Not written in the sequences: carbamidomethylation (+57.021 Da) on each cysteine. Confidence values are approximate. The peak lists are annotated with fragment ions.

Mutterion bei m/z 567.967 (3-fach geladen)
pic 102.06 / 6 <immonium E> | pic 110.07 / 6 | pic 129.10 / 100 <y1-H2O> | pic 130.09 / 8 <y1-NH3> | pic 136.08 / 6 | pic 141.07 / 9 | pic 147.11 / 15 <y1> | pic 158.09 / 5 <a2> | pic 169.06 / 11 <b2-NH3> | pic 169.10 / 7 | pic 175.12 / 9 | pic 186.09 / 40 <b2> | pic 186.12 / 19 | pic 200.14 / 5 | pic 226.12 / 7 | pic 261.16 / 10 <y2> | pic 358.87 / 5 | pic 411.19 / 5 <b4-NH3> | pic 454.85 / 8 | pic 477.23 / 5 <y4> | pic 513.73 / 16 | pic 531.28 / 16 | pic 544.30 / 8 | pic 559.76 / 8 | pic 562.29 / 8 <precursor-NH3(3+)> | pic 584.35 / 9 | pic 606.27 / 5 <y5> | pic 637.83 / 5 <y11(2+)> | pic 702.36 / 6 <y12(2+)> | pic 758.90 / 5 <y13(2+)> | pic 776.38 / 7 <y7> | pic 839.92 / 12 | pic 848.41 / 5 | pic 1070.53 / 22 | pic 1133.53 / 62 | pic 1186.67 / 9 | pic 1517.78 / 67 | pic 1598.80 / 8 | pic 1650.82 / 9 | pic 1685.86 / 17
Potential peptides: {"ANLEKNKQGLETDNK": "very strong, 99%"}
Modified residues: none | Matched intensity: 41% | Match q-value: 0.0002 | Protein match: Myosin-10 (MYH10, P35580) | Protein positions: 1220-1234 | Taxon: Homo sapiens | Measured neutral mass: 1700.879 Da

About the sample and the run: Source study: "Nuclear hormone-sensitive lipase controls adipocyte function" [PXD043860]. The sample derives from Homo sapiens. Enzymatic digestion was performed using trypsin. Mass spectrometer used: Q Exactive. Fragment m/z values are singly charged equivalents where a charge could be assigned, and as recorded otherwise.